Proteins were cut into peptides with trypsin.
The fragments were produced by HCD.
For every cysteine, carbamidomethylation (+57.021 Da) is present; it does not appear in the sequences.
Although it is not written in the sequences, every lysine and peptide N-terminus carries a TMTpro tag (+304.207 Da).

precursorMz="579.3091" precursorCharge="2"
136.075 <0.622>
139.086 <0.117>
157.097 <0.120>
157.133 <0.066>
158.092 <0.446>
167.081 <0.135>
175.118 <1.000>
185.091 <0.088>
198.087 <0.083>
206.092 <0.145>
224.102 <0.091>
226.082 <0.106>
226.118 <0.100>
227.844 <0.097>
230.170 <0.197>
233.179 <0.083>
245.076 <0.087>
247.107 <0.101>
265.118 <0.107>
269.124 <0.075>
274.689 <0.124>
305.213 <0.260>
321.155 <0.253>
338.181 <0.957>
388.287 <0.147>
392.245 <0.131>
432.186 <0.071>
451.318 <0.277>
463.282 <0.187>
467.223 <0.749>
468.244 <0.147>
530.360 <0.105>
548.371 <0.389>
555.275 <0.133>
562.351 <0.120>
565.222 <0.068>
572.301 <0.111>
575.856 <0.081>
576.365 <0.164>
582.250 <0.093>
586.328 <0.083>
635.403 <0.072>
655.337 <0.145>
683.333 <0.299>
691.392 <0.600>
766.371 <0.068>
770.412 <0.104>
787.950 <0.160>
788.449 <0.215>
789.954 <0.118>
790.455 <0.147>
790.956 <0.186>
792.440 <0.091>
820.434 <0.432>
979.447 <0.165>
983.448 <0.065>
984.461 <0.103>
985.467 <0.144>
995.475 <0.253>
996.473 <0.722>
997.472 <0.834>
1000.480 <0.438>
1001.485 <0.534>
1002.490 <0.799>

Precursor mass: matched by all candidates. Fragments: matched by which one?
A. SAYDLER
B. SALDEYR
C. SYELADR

(B)

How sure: firm, 99%
Fragment annotation: 136.075 is immonium Y, 158.092 is y1-NH3, 175.118 is y1, 245.076 is int(DE), 305.213 is cleaved tag, 321.155 is y2-NH3, 338.181 is y2, 392.245 is b1, 463.282 is b2, 467.223 is y3, 548.371 is a3, 565.222 is y4-NH3, 576.365 is b3, 582.250 is y4, 691.392 is b4, 766.371 is y6, 792.440 is a5, 820.434 is b5